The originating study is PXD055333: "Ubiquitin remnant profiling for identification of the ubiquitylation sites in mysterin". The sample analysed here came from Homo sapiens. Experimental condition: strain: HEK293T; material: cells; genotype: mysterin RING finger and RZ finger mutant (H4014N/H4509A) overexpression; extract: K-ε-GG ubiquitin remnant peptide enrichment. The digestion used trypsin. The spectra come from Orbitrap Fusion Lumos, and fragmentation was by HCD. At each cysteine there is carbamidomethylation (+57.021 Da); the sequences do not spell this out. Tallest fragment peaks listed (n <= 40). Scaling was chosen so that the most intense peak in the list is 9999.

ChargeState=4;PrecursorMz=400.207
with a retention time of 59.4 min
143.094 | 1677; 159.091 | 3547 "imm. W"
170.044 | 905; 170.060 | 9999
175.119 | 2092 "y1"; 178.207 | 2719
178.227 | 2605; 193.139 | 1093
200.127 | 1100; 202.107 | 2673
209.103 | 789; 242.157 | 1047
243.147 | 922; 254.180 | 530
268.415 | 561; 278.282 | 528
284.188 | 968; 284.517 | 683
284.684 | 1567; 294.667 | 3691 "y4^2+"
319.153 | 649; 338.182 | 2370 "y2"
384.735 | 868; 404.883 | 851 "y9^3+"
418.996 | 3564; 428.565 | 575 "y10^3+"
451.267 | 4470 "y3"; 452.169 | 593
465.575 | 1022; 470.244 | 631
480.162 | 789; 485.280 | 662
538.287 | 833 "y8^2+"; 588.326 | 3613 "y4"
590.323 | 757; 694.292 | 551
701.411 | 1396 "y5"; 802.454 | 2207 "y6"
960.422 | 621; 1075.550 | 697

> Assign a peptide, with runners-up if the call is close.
{"WQAHCLTLHIYR": 0.99}

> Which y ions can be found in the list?
y1, y2, y3, y4, y5, y6, y8, y9 and y10.

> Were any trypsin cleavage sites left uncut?
It has none.